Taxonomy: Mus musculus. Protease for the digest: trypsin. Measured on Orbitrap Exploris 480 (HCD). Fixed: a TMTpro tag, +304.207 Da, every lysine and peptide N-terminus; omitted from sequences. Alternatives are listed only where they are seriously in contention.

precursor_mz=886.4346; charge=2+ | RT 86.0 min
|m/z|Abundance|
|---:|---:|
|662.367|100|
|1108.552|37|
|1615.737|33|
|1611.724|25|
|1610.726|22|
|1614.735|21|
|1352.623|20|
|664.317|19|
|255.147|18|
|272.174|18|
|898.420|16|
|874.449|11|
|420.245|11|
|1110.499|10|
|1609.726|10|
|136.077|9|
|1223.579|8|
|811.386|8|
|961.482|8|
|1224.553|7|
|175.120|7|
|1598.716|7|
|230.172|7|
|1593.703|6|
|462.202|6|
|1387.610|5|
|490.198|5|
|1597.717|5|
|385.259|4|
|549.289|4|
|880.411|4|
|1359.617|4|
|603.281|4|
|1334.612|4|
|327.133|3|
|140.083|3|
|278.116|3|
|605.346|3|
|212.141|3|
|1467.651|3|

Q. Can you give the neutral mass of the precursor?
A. 1770.855 Da, calculated as (m/z − 1.00728) × 2.

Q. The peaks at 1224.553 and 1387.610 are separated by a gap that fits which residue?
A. The distance between the peaks is 163.057, which fits the residue mass of tyrosine (Y), 163.063.

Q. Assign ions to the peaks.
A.
136.077 → immonium Y
175.120 → y1
255.147 → y2-NH3
272.174 → y2
278.116 → internal-GGY
327.133 → internal-PDGG
385.259 → y3
420.245 → b1
490.198 → internal-PDGGY
549.289 → b2
603.281 → internal-PDGGYI
605.346 → y5
662.367 → y6
664.317 → b3
811.386 → b4
874.449 → y8
880.411 → b5-H2O
898.420 → b5
961.482 → y9
1108.552 → y10
1110.499 → b7
1223.579 → y11
1224.553 → b9
1334.612 → y12-H2O
1352.623 → y12
1359.617 → a10
1387.610 → b10

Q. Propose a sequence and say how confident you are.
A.
1) DEDFSPDGGYIPR, probability 99%

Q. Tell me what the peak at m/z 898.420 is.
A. At m/z 898.420: b5, corresponding to the first 5 residues (DEDFS), charge 1+.

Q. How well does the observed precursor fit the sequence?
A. Since the calculated m/z is 886.4265, the error works out to +9.1 ppm.

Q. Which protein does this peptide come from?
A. Thioredoxin domain-containing protein 12 (Txndc12, Q9CQU0), residues 100 to 112.